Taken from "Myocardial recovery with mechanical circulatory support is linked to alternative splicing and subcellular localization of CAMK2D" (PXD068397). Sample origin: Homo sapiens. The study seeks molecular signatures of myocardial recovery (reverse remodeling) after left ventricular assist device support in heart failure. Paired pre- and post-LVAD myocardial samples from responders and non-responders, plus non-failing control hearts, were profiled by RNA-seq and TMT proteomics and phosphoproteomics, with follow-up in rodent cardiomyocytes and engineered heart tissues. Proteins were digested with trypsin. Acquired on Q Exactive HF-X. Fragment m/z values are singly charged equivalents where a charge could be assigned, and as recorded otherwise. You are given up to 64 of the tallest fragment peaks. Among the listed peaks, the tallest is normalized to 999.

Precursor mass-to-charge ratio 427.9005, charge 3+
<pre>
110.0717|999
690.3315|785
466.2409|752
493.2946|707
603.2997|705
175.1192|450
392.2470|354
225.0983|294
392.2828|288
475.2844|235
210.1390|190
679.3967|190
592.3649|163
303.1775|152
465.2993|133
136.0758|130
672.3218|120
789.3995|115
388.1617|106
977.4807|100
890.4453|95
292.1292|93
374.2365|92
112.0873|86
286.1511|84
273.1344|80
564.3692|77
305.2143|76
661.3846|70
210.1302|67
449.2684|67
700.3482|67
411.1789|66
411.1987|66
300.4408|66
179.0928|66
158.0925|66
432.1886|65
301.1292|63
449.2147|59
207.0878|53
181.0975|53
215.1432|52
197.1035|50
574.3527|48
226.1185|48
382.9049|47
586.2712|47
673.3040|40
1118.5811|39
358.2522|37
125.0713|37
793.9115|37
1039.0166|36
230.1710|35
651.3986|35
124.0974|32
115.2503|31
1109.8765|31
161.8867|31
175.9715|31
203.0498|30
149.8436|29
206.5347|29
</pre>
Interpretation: [+304.2071]-STVSHYQR
Probability: 0.99
PTMs: a TMTpro tag on the N-terminus; Formula: C49[13C]7H89N15[15N]2O17; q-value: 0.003; Precursor neutral mass: 1280.680 Da; Order not shown by the fragments: none
Annotated peaks: y1 +R (175.1192); y2 +Q (303.1775); y3 +Y (466.2409); y4 +H (603.2997); y5 +S (690.3315); y6 +V (789.3995); y7 +T (890.4453); b1 +[+304.2071]-S (392.2470); b2 +T (493.2946); b3 +V (592.3649); b4 +S (679.3967); y1-NH3 (158.0925); y2-NH3 (286.1511); y3-NH3 (449.2147); y4-NH3 (586.2712); y5-H2O (672.3218); y5-NH3 (673.3040); b2-H2O (475.2844); b3-H2O (574.3527); b4-H2O (661.3846); a2 (465.2993); a3 (564.3692); a4 (651.3986); internal-SH-CO (197.1035); internal-SH-H2O (207.0878); internal-SH (225.0983); internal-HY-CO (273.1344); internal-YQ (292.1292); internal-HY (301.1292); internal-SHY (388.1617); immonium H (110.0717); immonium R-NH3 (112.0873); immonium Y (136.0758); whole tag (305.2143)